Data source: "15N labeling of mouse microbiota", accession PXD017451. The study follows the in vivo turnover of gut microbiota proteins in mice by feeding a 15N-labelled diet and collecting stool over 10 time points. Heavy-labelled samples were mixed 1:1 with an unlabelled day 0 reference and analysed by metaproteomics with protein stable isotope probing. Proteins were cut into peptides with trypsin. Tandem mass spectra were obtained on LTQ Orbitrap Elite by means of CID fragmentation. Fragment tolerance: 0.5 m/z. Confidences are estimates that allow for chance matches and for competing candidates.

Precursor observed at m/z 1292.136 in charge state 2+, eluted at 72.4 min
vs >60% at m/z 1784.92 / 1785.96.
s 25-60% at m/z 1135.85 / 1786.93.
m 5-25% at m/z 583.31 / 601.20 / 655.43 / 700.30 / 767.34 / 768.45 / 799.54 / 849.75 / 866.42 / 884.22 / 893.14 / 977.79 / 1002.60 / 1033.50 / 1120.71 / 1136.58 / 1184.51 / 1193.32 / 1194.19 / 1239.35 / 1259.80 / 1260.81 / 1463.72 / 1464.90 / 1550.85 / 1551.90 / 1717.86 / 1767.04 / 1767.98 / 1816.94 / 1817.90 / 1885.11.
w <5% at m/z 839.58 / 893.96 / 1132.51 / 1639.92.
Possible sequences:
#1 VVN(+0.98)GEEAVPHSWPWQVSLQYEK	moderate
Observed mass: 2582.257 Da
Peak labels:
* 601.20 = a6
* 700.30 = b7
* 767.34 = y6
* 768.45 = y6 M+1
* 799.54 = b8
* 866.42 = y7
* 893.14 = y14^2
* 1033.50 = b10
* 1120.71 = b11
* 1135.85 = y19^2
* 1193.32 = y20^2
* 1259.80 = y10-H2O
* 1260.81 = y10-H2O M+1
* 1463.72 = y11
* 1464.90 = y11 M+1
* 1550.85 = y12
* 1551.90 = y12 M+1
* 1717.86 = b15
* 1767.04 = y14-H2O
* 1784.92 = y14
* 1785.96 = y14 M+1
* 1816.94 = b16